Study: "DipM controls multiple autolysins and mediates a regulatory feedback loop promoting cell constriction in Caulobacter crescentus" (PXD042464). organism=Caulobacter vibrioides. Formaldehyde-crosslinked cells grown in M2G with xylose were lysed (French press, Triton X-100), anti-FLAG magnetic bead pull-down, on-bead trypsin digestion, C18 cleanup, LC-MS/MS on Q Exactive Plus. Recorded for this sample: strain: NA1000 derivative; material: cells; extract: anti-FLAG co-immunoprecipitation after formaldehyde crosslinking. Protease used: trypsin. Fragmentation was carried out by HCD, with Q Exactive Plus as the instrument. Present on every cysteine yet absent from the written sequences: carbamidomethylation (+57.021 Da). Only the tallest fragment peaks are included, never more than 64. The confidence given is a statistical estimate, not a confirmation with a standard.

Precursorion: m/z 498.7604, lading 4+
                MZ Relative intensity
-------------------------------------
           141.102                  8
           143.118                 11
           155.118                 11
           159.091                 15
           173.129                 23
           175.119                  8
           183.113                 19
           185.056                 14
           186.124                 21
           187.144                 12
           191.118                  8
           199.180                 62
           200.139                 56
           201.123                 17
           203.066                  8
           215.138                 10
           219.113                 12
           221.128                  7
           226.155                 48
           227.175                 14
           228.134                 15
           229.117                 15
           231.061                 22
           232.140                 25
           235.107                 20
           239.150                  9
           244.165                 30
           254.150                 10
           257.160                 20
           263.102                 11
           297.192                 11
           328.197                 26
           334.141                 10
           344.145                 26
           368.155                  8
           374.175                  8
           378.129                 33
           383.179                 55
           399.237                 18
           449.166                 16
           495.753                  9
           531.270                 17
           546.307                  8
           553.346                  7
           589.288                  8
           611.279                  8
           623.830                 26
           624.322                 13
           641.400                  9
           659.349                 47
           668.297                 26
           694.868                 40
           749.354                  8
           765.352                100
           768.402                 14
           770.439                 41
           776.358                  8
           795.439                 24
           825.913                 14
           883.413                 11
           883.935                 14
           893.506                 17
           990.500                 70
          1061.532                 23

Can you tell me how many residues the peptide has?
Length: 19 residues.

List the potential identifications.
  ILDDFAAGKAPKPGSYEGR: firm, 99%

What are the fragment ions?
175.119 y1
186.124 GK internal
191.118 FA-CO internal
199.180 a2
200.139 KA internal
201.123 LD-CO internal
203.066 DD-CO internal
219.113 FA internal
226.155 PK internal
227.175 b2
229.117 LD internal
231.061 DD internal
232.140 y2
235.107 DF-CO internal
257.160 AGK internal
263.102 DF internal
297.192 KAP internal
328.197 AAGK internal
334.141 DFA internal
344.145 LDD internal
374.175 y7-H2O^2
378.129 DDF internal
383.179 y7^2
449.166 DDFA internal
495.753 y9^2
531.270 y10^2
589.288 y17^3
611.279 y5
623.830 y12^2
659.349 y13^2
668.297 y6
694.868 y14^2
765.352 y7
768.402 y15^2
825.913 y16^2
990.500 y9
1061.532 y10

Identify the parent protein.
NADH-quinone oxidoreductase chain E (nuoE, A0A0H3C808), residues 165 to 183.

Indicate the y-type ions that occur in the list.
y1, y2, y5, y6, y7, y9, y10, y12, y13, y14, y15, y16 and y17.